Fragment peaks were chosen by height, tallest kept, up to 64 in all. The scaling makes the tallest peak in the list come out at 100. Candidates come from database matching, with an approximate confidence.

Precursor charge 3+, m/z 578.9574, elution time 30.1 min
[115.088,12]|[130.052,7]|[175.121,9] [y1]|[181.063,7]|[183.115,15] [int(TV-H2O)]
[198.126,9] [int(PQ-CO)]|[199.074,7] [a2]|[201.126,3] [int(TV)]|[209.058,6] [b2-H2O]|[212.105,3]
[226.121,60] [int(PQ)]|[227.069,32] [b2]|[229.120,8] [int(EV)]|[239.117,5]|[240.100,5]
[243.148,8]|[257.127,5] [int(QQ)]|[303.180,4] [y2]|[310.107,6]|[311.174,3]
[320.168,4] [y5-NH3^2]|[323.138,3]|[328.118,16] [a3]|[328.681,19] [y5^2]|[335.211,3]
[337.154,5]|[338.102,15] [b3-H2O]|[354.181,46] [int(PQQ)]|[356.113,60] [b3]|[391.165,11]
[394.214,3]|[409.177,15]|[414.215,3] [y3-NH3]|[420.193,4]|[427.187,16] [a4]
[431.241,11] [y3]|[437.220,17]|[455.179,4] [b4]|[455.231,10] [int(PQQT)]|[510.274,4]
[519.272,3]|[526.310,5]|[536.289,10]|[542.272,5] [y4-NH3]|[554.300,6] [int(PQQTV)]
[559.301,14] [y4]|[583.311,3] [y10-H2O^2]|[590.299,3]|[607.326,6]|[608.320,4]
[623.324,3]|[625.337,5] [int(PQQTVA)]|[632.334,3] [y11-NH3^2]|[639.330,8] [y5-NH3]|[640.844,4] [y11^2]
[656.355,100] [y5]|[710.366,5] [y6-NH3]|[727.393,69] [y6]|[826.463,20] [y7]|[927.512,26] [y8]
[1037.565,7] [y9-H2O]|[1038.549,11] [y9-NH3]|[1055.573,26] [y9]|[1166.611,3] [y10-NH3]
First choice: (-17.03)-QDEVPQQTVAPQQQR
ID confidence: 99%
PTMs: cyclisation to pyroglutamate on the N-terminus
Molecular formula: C72H115N23O27
Error: +9.8 ppm
Explained intensity: 81%
Organism: Homo sapiens

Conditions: This one is from Homo sapiens. Proteins were cut into peptides with trypsin. Fragmentation type: HCD.